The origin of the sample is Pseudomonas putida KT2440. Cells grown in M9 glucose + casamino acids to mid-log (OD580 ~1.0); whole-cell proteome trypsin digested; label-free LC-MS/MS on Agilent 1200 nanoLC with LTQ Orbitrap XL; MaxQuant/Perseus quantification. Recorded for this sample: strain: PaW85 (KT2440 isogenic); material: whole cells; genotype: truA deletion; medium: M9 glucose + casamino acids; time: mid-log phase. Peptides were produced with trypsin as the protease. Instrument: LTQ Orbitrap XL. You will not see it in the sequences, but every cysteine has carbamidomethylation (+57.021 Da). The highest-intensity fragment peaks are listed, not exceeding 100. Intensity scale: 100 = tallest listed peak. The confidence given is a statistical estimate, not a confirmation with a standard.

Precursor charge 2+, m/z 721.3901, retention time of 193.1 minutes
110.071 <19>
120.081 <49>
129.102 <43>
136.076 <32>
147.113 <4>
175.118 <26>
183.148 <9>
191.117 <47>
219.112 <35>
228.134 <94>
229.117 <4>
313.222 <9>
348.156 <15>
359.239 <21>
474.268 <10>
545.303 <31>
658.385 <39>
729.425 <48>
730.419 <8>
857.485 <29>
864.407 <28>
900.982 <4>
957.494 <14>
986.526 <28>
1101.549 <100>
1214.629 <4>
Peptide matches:
1. GGLIDEQALADALR (90%)
Cleavages seen: 10 of 13; From protein: Glycerate dehydrogenase (hprA, Q88PT6); Location: 239-252; Species: Pseudomonas putida; Order taken from the database: G1-L3, A12-L13
Fragment annotation: 175.118 = y1 | 228.134 = b3 | 229.117 = internal ID | 359.239 = y3 | 474.268 = y4 | 545.303 = y5 | 658.385 = y6 | 729.425 = y7 | 857.485 = y8 | 986.526 = y9 | 1101.549 = y10 | 1214.629 = y11